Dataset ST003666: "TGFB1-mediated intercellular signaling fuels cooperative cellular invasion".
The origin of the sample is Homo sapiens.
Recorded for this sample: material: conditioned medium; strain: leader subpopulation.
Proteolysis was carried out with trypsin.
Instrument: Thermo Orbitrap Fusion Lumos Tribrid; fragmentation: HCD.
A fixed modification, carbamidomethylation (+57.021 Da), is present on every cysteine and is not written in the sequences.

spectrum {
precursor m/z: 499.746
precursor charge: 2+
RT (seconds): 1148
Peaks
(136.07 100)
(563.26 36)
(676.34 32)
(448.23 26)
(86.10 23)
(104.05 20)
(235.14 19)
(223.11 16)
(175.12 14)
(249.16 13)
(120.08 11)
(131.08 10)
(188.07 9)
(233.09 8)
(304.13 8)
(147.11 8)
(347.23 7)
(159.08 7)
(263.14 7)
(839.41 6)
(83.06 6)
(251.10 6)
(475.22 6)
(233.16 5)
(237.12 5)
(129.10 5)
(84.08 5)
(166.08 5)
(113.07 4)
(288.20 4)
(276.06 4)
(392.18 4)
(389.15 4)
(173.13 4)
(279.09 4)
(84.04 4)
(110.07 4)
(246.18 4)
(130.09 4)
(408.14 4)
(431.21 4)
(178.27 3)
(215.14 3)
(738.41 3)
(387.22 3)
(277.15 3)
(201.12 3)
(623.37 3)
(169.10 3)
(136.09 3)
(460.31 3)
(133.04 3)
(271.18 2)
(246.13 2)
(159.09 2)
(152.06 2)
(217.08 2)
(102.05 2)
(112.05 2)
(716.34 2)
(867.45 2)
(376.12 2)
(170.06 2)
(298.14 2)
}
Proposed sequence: MEDYLTVK (highly likely)
Chemical formula: C44H71N9O15S
Matched intensity: 39%
Bond coverage: 7 of 7
From protein: Protein arginine N-methyltransferase 1 (PRMT1, Q99873)
Precursor neutral mass: 997.477 Da
Assignments: 84.04: imm. E-H2O; 84.08: imm. K-NH3; 86.10: imm. L/I; 102.05: imm. E; 104.05: imm. M; 129.10: y1-H2O+; 130.09: y1-NH3+; 136.07: imm. Y; 147.11: y1+; 233.09: a2+; 246.18: y2+; 347.23: y3+; 376.12: b3+; 392.18: int DYL; 408.14: int EDY; 460.31: y4+; 623.37: y5+; 738.41: y6+; 867.45: y7+